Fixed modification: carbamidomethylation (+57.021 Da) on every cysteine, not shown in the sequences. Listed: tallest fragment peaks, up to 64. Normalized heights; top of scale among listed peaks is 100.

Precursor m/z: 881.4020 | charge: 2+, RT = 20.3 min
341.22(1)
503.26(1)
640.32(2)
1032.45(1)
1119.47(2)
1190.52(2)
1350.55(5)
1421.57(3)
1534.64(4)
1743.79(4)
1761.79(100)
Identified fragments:
341.22	b(3)
503.26	y(5)
640.32	y(6)
1032.45	y(9)
1119.47	y(10)
1190.52	y(11)
1350.55	y(12)
1421.57	y(13)
1761.79	prec
Candidates:
1. NLLACASCTMHGAEAR | confident, 99%
Elemental formula: C69H116N24O24S3
Calculated mass: 1760.7756 Da
Mass error: +7.8 ppm
Matched intensity: 93%
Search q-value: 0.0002
Residues whose order the peaks leave open: N1-L3, C8-M10, G12-R16

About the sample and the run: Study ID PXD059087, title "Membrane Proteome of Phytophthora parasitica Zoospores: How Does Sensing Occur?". Sample: Phytophthora nicotianae. Recorded for this sample: material: zoospore flagella membrane fraction; time: zoospore stage; medium: V8 liquid medium, then 2% water agar for 7 days, zoospores released in water; extract: membrane-enriched (Mem-PER), SDS-PAGE gel band in-gel tryptic digest. The peptides come from proteins digested with trypsin. MS/MS acquired on timsTOF Pro.